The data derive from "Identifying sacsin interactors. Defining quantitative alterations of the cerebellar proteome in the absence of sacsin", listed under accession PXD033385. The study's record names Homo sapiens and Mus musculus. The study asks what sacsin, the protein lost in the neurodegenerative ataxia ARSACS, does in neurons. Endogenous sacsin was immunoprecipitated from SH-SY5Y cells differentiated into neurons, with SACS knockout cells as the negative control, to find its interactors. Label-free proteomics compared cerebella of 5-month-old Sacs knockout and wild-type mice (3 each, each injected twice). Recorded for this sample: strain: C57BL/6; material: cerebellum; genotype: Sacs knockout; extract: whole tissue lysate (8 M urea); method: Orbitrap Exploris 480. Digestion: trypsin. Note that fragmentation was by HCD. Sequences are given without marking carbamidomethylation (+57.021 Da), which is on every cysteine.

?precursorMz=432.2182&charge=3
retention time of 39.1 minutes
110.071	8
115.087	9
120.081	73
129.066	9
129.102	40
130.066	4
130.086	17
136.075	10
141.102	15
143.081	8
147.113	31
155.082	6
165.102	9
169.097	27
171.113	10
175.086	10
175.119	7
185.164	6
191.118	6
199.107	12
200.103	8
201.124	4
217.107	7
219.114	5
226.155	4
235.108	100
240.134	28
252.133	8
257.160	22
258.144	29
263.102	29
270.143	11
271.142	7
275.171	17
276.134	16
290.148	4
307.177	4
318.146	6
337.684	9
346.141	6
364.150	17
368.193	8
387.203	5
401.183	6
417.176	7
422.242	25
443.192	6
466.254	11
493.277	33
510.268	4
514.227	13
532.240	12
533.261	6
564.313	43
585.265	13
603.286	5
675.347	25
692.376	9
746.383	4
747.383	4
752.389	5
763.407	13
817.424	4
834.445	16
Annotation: 147.113 is y1 +K; 275.171 is y2 +Q; 422.242 is y3 +F; 493.277 is y4 +A; 564.313 is y5 +A; 692.376 is y6 +Q; 763.407 is y7 +A; 834.445 is y8 +A; 466.254 is y9^2+ +P; 263.102 is b2 +DF; 364.150 is b3 +T; 532.240 is b5 +PA; 129.102 is y1-H2O; 130.086 is y1-NH3; 257.160 is y2-H2O; 258.144 is y2-NH3; 675.347 is y6-NH3; 746.383 is y7-NH3; 817.424 is y8-NH3; 346.141 is b3-H2O; 443.192 is b4-H2O; 514.227 is b5-H2O; 585.265 is b6-H2O; 235.108 is a2; 115.087 is int AA-CO; 141.102 is int PA-CO; 143.081 is int AA; 169.097 is int PA; 171.113 is int TP-CO; 191.118 is int AF-CO; 199.107 is int TP; 200.103 is int AQ; 219.114 is int AF; 240.134 is int PAA; 252.133 is int TPA-H2O; 270.143 is int TPA; 271.142 is int AAQ; 276.134 is int FQ; 290.148 is int AAF; 368.193 is int PAAQ; 510.268 is int PAAQAA; 120.081 is imm. F
Best candidate: DFTPAAQAAFQK
Chance of being right: 99%
Other candidates: none
Theoretical neutral mass: 1293.6354 Da; Mass error: -2.0 ppm; Share of listed intensity explained: 85%; Bonds covered: 10 of 11; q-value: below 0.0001; Order taken from the database: D1-F2